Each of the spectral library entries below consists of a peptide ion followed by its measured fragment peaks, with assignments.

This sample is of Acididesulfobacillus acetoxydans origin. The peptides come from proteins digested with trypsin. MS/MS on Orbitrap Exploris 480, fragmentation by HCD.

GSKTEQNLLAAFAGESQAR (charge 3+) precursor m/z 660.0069
101.072 | 10% imm. Q
104.054 | 8%
110.072 | 12%
120.081 | 95% imm. F
129.103 | 55%
136.076 | 47%
147.114 | 7%
157.098 | 8%
175.119 | 22% y1
191.119 | 9% internal AF-CO
200.140 | 6%
203.086 | 7%
219.115 | 10% internal AF
276.136 | 13% internal FAG
373.181 | 7% b7^2
415.724 | 12%
429.722 | 8% b8^2
432.259 | 15%
433.213 | 6% y8^2
461.251 | 18% y4
486.264 | 10% b9^2
521.782 | 12% b10^2
548.290 | 7% b11-H2O^2
557.303 | 6% b11^2
575.336 | 11%
590.297 | 11% y5
605.348 | 9%
619.287 | 18%
632.332 | 7%
647.312 | 100% y6
651.331 | 6%
654.679 | 9%
688.618 | 15%
688.869 | 11%
695.905 | 7%
717.150 | 8%
718.352 | 67% y7
734.371 | 28%
745.356 | 14% b7
751.946 | 8%
761.417 | 8%
787.370 | 25%
788.388 | 13%
808.486 | 7%
816.396 | 7%
843.427 | 9%
844.483 | 11%
851.998 | 26%
858.432 | 21% b8
865.423 | 40% y8
907.527 | 8%
917.487 | 12% y17^2
918.160 | 16%
918.835 | 8%
921.048 | 11%
929.495 | 7%
936.457 | 29% y9
959.589 | 9%
971.521 | 8% b9
1007.506 | 31% y10
1008.490 | 20%
1042.564 | 13% b10
1113.599 | 8% b11
1136.517 | 7%
ID confidence: almost certain

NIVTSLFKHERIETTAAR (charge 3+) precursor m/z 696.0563
103.339 | 4%
103.394 | 4%
110.072 | 2% imm. H
114.092 | 2%
120.081 | 4% imm. F
129.103 | 7%
136.077 | 3%
155.119 | 4%
157.134 | 13%
173.129 | 2% internal VT-CO
175.120 | 8% y1
183.114 | 6% internal VT-H2O
185.130 | 3%
200.140 | 72% a2
201.124 | 3% internal VT
228.136 | 41% b2
242.152 | 2%
327.205 | 10% b3
383.230 | 2%
428.252 | 2% b4
519.291 | 3% y5
523.786 | 2% y9^2
553.640 | 3%
553.973 | 3%
587.325 | 8% y15^3
592.315 | 9% y10^2
614.415 | 4%
614.675 | 2%
620.346 | 15% y16^3
648.343 | 2%
655.361 | 2%
656.364 | 6% y11^2
658.040 | 3% y17^3
661.373 | 6%
668.361 | 2%
684.708 | 3%
686.864 | 2%
687.346 | 4%
690.383 | 7% p-NH3^3
729.898 | 16% y12^2
786.440 | 10% y13^2
790.432 | 2%
821.936 | 2%
829.956 | 25% y14^2
845.979 | 2%
846.471 | 2%
858.467 | 2%
866.141 | 5%
866.465 | 8%
871.470 | 2% y15-H2O^2
871.970 | 7% y15-NH3^2
880.483 | 82% y15^2
885.465 | 2%
908.000 | 2%
921.012 | 4% b16^2
921.509 | 9% y16-NH3^2
930.016 | 100% y16^2
935.013 | 4%
935.501 | 4%
991.554 | 4%
1003.052 | 2%
1062.560 | 2%
1072.068 | 2%
1166.602 | 2% y10-NH3
ID confidence: almost certain